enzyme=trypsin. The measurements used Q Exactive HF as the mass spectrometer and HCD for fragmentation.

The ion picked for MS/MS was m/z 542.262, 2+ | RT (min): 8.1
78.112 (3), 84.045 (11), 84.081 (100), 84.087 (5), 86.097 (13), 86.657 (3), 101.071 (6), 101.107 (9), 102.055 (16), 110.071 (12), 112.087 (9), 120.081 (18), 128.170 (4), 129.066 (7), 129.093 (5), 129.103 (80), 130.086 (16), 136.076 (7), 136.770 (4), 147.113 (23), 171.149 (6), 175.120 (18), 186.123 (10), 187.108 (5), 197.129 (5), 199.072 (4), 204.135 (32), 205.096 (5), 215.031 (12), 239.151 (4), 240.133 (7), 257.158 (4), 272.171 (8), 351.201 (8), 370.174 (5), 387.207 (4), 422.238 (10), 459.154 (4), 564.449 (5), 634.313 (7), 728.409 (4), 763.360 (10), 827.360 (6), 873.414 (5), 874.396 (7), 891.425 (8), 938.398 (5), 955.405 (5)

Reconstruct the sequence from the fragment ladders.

The precursor's neutral mass is 1082.509 Da, given m/z 542.262 and charge 2+.

The y ladder begins at 19.018 (water plus a proton) and is read from the C-terminus:
y1 147.113: +128.095 = K
y2 204.135: +57.022 = G
y3 351.201: +147.066 = F
y4 422.238: +71.037 = A
y ion 827.360: +405.122 = an unassigned stretch
y ion 955.405: +128.045 = Q
From the last y ion to the intact peptide (MH+): 128.11 = K

These steps get as far as KQ<gap 405.122>AFGK, leaving the gaps open.

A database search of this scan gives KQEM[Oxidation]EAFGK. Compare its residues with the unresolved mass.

405.122 = EM[Oxidation]E (calculated 405.121)
The peptide's calculated mass is 1082.507 Da.

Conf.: 0.99
Ions assigned:
84.05  Imm-E-H2O
84.08  Imm-K-NH3
101.07  Imm-Q
101.11  a1
102.06  Imm-E
120.08  Imm-F
129.10  y1-H2O
130.09  y1-NH3
147.11  y1
186.12  y2-H2O
187.11  y2-NH3
204.14  y2
239.15  b2-H2O
240.13  b2-NH3
257.16  b2
351.20  y3
422.24  y4
634.31  y6-CH4SO
763.36  y7-CH4SO
827.36  y7
938.40  y8-NH3
955.41  y8